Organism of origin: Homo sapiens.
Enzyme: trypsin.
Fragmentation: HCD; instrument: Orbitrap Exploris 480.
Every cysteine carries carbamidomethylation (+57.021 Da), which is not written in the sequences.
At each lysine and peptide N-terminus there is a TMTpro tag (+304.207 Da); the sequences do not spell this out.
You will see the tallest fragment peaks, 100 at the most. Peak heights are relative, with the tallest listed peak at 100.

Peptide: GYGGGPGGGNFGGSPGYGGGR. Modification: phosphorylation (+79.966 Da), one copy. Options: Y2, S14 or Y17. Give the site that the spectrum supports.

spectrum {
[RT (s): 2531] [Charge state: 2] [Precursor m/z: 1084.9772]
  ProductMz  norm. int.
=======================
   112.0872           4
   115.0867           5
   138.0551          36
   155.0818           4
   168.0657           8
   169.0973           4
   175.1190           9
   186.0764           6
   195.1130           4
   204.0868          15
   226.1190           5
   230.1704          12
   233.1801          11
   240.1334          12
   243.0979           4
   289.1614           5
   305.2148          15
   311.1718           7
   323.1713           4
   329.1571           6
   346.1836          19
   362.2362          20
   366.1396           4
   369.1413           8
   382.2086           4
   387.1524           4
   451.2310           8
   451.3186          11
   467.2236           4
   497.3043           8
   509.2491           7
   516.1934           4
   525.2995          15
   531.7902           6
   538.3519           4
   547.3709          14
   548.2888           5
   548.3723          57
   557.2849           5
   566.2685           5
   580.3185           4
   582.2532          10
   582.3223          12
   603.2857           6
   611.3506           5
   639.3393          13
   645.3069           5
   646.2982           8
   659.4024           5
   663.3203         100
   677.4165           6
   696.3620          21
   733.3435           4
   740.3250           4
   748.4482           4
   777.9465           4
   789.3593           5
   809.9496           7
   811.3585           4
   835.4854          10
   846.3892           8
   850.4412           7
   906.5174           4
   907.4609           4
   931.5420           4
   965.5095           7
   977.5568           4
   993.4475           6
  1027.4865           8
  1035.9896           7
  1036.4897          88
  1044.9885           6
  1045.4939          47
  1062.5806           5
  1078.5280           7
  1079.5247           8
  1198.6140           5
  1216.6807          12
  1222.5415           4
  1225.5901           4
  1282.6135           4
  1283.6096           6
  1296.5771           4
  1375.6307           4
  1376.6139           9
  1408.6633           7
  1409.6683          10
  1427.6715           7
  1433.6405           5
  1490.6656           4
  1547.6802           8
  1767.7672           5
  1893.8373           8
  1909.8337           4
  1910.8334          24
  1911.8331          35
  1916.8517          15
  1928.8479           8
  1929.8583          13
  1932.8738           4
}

Judged by y5 at 509.2491, y6 at 566.2685 and y7 at 663.3203, the fit is to S14 and not to Y17. The ions b2 at 525.2995, b4 at 639.3393 and b5 at 696.3620 fit S14 and not Y2. Answer: S14 (GYGGGPGGGNFGGS[+79.9663]PGYGGGR).

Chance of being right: 99%
Assignments: y1 = 175.1190 | y3 = 289.1614 | y4 = 346.1836 | y5 = 509.2491 | y6 = 566.2685 | y7 = 663.3203 | b1 = 362.2362 | b2 = 525.2995 | b3 = 582.3223 | b4 = 639.3393 | b5 = 696.3620 | b7 = 850.4412 | b8 = 907.4609 | b10 = 1078.5280 | b11 = 1225.5901 | b12 = 1282.6135 | y4-NH3 = 329.1571 | y7-NH3 = 646.2982 | y9-H3PO4 = 789.3593 | y10-H3PO4 = 846.3892 | y11-H3PO4 = 993.4475 | y16-H3PO4 = 1375.6307 | b14-H3PO4 = 1408.6633 | a2 = 497.3043 | a4 = 611.3506 | precursor-H3PO4²⁺ = 1035.9896 | imm. R-NH3 = 112.0872 | whole tag = 305.2148 | b10 M+1 = 1079.5247 | b12 M+1 = 1283.6096 | b14-H3PO4 M+1 = 1409.6683